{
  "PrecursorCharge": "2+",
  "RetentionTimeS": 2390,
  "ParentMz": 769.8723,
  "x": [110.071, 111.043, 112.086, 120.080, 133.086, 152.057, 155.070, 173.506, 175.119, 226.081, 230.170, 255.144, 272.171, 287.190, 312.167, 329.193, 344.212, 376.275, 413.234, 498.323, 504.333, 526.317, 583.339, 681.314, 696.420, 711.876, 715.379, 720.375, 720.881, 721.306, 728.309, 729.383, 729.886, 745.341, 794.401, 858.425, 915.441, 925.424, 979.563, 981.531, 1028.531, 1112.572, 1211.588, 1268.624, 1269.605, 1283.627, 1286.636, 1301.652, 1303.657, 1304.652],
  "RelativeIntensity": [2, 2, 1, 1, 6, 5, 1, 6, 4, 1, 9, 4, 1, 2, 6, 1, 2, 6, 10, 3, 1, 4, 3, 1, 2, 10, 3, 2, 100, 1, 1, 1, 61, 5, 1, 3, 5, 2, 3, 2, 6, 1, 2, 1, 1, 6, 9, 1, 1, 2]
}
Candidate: [+229.1629]-GGS[+79.9663]LGLGGGGGMGPR
Estimated probability: 0.99
Mods: a TMT 6/10/11-plex tag on the N-terminus and phosphorylation on S3 | Error: +1.6 ppm | Explained intensity: 55% | Cleavages seen: 9 of 14 | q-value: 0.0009 | Protein: Ephrin-B3 (EFNB3, Q15768) | Location: 272-286 | Taxon: Homo sapiens | Measured neutral mass: 1537.730 Da | Residues whose order the peaks leave open: G7-M12
Ions assigned: 175.119 y1; 272.171 y2; 329.193 y3; 745.341 y9; 858.425 y10; 915.441 y11; 1028.531 y12; 287.190 b1; 344.212 b2; 681.314 b5; 794.401 b6; 255.144 y2-NH3; 312.167 y3-NH3; 728.309 y9-NH3; 413.234 b3-H3PO4; 526.317 b4-H3PO4; 583.339 b5-H3PO4; 696.420 b6-H3PO4; 981.531 b11-H3PO4; 1112.572 b12-H3PO4; 720.881 precursor-H3PO4^2; 112.086 R-NH3 immonium; 230.170 whole tag

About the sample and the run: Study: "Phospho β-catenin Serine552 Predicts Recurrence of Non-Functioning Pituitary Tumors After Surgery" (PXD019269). Sample species: Homo sapiens. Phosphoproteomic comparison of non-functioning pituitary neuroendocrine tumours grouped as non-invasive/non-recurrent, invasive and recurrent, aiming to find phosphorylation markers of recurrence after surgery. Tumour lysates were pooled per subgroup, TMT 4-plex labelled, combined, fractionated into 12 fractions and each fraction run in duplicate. Recorded for this sample: material: pituitary tumour tissue; clinical group: non-functioning pituitary tumour; extract: TiO2 phosphopeptide enrichment; tmt channels: non-invasive/non-recurrent (126), invasive (127, 129), recurrent (130); fraction: bRPLC fraction 3. Cleavage enzyme: trypsin. Which instrument and fragmentation? LTQ Orbitrap and HCD.